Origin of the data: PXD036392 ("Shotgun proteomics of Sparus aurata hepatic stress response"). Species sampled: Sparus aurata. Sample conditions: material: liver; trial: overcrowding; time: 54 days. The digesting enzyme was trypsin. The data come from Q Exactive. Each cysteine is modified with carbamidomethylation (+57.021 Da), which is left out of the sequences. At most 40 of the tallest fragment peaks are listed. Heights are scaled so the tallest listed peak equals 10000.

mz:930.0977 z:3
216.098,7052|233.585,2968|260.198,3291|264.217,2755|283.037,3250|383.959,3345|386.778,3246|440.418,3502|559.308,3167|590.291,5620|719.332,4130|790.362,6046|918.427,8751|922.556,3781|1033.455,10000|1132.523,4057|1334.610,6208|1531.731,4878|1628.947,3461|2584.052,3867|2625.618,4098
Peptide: VSTPDTPSPDAESGITTVDGAAEGEQTR
Certainty: fairly high, 90%
Molecular formula: C113H182N32O50; Calculated mass: 2787.2683 Da; Mass error: +1.1 ppm; Explained intensity: 46%; Backbone bonds with an ion: 7 of 27; Observed mass: 2787.271 Da
Annotation: 590.291 (y5), 719.332 (y6), 790.362 (y7), 918.427 (y9), 1033.455 (y10), 1132.523 (y11), 1334.610 (y13)